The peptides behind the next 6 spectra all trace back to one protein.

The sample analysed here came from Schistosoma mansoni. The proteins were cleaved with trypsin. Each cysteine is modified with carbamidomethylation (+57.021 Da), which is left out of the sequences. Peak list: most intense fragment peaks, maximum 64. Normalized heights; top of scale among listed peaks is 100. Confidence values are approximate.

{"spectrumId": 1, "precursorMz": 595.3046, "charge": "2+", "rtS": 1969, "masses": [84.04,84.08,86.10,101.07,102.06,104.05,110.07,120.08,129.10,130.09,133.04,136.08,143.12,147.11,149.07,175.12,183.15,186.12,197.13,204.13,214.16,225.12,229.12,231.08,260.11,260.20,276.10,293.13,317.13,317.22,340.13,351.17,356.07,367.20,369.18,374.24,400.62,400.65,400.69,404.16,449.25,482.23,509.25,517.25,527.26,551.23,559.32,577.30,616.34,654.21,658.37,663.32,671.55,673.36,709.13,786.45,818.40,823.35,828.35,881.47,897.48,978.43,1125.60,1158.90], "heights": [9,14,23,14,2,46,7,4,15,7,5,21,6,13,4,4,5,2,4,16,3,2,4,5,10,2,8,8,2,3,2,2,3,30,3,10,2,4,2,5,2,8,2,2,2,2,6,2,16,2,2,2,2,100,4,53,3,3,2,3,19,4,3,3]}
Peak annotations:
147.11,y1
260.20,y2
317.22,y3
374.24,y4
559.32,y6
616.34,y7
673.36,y8
786.45,y9
276.10,b3
404.16,b4
517.25,b5
129.10,y1-18
130.09,y1-17
897.48,y10-17
260.11,MQ internal
317.13,GMQ internal
84.04,Imm-Q-17
84.08,Imm-K-17
86.10,Imm-L/I
101.07,Imm-Q
104.05,Imm-M
Best hit: SGMQLGGGQGGLK
Estimated confidence: firm, 99%

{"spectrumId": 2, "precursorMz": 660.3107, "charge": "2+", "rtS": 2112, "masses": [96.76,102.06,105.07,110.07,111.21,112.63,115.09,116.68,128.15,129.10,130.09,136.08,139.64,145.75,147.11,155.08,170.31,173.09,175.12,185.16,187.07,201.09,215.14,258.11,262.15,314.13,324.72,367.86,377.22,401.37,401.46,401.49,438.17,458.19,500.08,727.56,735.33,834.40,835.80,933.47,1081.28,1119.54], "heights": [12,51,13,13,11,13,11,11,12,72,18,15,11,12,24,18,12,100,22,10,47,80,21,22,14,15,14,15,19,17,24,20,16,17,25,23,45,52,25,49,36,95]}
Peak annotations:
147.11,y1
377.22,y3
735.33,y6
834.40,y7
933.47,y8
1119.54,y10
201.09,b2
258.11,b3
129.10,y1-18
130.09,y1-17
173.09,a2
187.07,EG internal
458.19,VNED internal
102.06,Imm-E
Best hit: AEGEVVNEDVMK
Estimated confidence: firm, 99%

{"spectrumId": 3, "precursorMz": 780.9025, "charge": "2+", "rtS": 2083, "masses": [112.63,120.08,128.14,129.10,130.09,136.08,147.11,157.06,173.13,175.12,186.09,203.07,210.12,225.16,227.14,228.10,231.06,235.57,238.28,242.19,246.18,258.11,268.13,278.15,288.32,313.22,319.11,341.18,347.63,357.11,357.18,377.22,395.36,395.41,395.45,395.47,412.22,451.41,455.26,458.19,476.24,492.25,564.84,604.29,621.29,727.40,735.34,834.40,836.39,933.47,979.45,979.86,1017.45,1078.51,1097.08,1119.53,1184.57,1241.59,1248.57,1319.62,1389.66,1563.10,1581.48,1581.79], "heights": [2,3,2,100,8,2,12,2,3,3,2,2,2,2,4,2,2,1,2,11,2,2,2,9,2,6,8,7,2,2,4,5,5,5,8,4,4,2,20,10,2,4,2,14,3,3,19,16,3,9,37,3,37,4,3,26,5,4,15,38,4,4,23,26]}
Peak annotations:
147.11,y1
278.15,y2
377.22,y3
492.25,y4
621.29,y5
735.34,y6
834.40,y7
933.47,y8
1119.53,y10
1248.57,y11
1319.62,y12
242.19,b2
313.22,b3
727.40,b7
1184.57,b11
129.10,y1-18
130.09,y1-17
225.16,b2-17
258.11,AEG internal
458.19,VNED internal
Best hit: LKAEGEVVNEDVMK
Estimated confidence: firm, 99%

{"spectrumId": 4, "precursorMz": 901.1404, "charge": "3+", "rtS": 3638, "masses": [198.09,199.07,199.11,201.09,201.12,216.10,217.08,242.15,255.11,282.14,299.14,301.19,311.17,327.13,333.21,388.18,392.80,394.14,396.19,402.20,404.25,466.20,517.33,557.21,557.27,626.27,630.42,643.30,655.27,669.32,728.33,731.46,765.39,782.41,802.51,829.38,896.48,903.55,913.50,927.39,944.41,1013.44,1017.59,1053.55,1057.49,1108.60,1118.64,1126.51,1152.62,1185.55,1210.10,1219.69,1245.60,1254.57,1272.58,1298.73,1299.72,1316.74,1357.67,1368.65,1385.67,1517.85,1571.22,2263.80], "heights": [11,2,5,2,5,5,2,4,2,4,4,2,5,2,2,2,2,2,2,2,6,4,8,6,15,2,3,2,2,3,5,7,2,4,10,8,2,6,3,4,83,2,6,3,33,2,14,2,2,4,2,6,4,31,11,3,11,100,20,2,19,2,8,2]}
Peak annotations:
333.21,y3
404.25,y4
517.33,y5
630.42,y6
731.46,y7
802.51,y8
903.55,y9
1017.59,y10
1118.64,y11
1219.69,y12
1316.74,y13
557.27,b5
728.33,b7
829.38,b8
944.41,b9
1057.49,b10
1185.55,b11
1272.58,b12
1385.67,b13
1298.73,y13-18
1299.72,y13-17
255.11,b2-17
299.14,b6-17^2+
927.39,b9-17
1254.57,b12-18
1368.65,b13-17
1357.67,a13
198.09,NT-18 internal
199.07,TD-18 internal
199.11,PT internal
201.12,SL internal
216.10,NT internal
217.08,TD internal
242.15,IQ internal
388.18,TNTA internal
Best hit: DRLGDGNTDIQSLPTTNTATILASVK
Estimated confidence: firm, 99%

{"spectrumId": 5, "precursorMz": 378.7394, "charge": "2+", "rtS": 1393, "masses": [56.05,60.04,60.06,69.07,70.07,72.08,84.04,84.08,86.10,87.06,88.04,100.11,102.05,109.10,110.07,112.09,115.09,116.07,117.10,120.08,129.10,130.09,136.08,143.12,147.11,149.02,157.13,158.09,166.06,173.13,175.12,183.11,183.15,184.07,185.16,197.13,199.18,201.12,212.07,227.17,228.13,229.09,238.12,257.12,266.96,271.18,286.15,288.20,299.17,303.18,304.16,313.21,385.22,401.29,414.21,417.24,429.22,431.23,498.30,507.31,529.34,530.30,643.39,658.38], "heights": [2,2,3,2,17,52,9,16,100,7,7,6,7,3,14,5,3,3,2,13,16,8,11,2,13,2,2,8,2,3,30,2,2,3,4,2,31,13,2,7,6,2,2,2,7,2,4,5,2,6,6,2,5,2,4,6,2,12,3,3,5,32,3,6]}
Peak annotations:
175.12,y1
303.18,y3
431.23,y4
530.30,y5
643.39,y6
227.17,b2
158.09,y1-17
286.15,y3-17
414.21,y4-17
199.18,a2
228.13,VQ internal
257.12,QAG internal
299.17,VQA internal
72.08,Imm-V
84.04,Imm-Q-17
86.10,Imm-L/I
112.09,Imm-R-17
Best hit: LIVQAGR
Estimated confidence: firm, 98%

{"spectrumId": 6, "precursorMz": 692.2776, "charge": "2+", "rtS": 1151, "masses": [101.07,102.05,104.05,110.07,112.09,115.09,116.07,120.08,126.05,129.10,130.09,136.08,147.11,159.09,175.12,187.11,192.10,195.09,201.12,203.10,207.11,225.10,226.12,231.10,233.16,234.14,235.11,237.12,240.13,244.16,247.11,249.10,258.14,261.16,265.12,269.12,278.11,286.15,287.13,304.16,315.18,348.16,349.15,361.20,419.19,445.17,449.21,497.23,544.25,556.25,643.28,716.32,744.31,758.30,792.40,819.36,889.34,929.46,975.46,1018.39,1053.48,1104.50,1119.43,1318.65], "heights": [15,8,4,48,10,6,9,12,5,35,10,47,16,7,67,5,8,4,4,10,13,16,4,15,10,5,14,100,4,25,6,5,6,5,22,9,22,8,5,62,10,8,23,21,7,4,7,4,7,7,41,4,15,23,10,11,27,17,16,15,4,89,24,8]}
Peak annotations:
175.12,y1
304.16,y2
419.19,y3
556.25,y4
643.28,y5
758.30,y6
889.34,y7
445.17,y7^2+
1018.39,y8
1119.43,y9
265.12,b2
286.15,y2-18
287.13,y2-17
247.11,b2-18
348.16,b3-18
237.12,a2
203.10,TE-28 internal
225.10,SH internal
231.10,TE internal
102.05,Imm-E
104.05,Imm-M
110.07,Imm-H
112.09,Imm-R-17
136.08,Imm-Y
Best hit: TYTEMDSHDER
Estimated confidence: firm, 99%

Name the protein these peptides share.
Coatomer subunit delta (A0A5K4F7M2).

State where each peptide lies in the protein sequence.
TYTEMDSHDER (132-142), DRLGDGNTDIQSLPTTNTATILASVK (211-236), SGMQLGGGQGGLK (238-250), LKAEGEVVNEDVMK (259-272), AEGEVVNEDVMK (261-272), LIVQAGR (310-316).

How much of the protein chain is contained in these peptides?
They cover 13% of the protein, 71 of its 551 residues.